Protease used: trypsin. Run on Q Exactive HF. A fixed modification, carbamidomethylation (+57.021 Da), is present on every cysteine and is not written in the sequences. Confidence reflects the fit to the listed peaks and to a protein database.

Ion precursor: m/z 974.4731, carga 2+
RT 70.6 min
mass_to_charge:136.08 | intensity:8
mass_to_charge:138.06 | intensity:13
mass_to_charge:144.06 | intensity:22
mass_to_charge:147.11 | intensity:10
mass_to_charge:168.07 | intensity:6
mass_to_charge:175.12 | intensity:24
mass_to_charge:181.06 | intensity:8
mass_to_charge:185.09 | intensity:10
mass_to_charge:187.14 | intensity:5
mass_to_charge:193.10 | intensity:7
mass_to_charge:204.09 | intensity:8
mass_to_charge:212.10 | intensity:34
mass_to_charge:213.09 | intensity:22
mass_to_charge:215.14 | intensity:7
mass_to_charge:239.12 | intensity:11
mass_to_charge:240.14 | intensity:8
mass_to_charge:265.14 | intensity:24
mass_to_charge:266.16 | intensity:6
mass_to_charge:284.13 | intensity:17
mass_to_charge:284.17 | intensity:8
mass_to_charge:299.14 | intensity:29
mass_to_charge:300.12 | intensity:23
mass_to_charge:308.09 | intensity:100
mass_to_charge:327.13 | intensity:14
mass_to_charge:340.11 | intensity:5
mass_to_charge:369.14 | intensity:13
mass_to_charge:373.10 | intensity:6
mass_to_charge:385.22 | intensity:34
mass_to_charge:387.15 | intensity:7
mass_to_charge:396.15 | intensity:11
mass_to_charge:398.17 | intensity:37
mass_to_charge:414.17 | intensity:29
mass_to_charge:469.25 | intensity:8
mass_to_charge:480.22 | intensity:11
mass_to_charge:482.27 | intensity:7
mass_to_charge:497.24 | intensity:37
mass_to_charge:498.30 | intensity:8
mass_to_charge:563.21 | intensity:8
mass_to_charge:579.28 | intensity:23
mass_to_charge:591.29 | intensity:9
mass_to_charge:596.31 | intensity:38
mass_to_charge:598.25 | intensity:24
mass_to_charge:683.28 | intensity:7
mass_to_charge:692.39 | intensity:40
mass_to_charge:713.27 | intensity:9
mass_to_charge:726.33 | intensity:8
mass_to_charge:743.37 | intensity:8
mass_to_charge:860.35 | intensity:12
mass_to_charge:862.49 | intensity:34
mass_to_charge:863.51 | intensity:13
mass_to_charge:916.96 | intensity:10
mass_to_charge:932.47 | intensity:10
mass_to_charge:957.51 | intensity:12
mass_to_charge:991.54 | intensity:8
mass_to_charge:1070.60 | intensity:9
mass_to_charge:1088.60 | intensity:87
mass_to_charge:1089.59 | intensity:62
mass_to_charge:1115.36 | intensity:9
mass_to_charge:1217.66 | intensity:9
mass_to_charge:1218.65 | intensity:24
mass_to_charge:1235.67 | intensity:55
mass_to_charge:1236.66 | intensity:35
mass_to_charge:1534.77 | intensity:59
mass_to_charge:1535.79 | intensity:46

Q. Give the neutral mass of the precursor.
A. That works out to 1946.932 Da: (m/z − 1.00728) × 2.

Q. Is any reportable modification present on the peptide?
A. No, none.

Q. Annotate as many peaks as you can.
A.
y1	147.11
y2	284.17
y3	385.22
y4	498.30
y6	692.39
y8	862.49
y9	991.54
y10	1088.60
y11	1235.67
y14	1534.77
y17++	916.96
b2	213.09
b3	327.13
b4	414.17
b6	598.25
b7	713.27
b8	860.35
y2-H2O	266.16
y11-H2O	1217.66
y11-NH3	1218.65
b4-H2O	396.15
a2	185.09
a3	299.14
internal IT-CO	187.14
internal PN	212.10
internal IT	215.14
internal TH	239.12
internal PEG	284.13
internal PSD	300.12
internal SPSD	387.15
internal PEGLGH	591.29

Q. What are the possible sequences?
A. DPNSPSDFPEGLGHITHK
Posterior probability: 0.99

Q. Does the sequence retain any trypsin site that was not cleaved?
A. Count: 0.